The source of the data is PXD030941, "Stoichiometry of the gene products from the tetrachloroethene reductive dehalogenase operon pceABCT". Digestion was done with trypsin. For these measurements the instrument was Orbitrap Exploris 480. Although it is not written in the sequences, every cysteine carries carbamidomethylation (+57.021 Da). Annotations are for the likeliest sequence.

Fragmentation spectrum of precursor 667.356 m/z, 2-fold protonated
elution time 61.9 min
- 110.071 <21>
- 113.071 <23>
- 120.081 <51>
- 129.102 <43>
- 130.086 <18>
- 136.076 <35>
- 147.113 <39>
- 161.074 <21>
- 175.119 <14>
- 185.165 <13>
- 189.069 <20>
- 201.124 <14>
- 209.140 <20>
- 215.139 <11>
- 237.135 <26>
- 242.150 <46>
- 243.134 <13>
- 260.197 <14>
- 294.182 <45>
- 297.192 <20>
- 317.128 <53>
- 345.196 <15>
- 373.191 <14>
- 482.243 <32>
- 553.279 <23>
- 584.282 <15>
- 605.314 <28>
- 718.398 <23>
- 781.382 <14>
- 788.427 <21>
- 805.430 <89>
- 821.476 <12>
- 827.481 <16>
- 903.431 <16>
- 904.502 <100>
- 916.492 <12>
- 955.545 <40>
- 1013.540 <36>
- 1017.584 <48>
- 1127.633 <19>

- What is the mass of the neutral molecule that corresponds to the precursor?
  Take the m/z, subtract 1.00728, multiply what remains by 2, and you get 1332.697 Da.

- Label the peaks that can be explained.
  147.113 [y(1) +K], 260.197 [y(2) +I], 605.314 [y(5) +SEE], 718.398 [y(6) +L], 805.430 [y(7) +S], 904.502 [y(8) +V], 1017.584 [y(9) +I], 189.069 [b(2) +GM], 317.128 [b(3) +Q], 129.102 [y(1)-H2O], 130.086 [y(1)-NH3], 1127.633 [y(10)-H2O], 161.074 [a(2)], 201.124 [int(SL)], 215.139 [int(EI-CO)], 242.150 [int(QI)], 243.134 [int(EI)], 373.191 [int(MQI)]

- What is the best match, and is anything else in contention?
  GMQIVSLSEEIK (confident, 99%)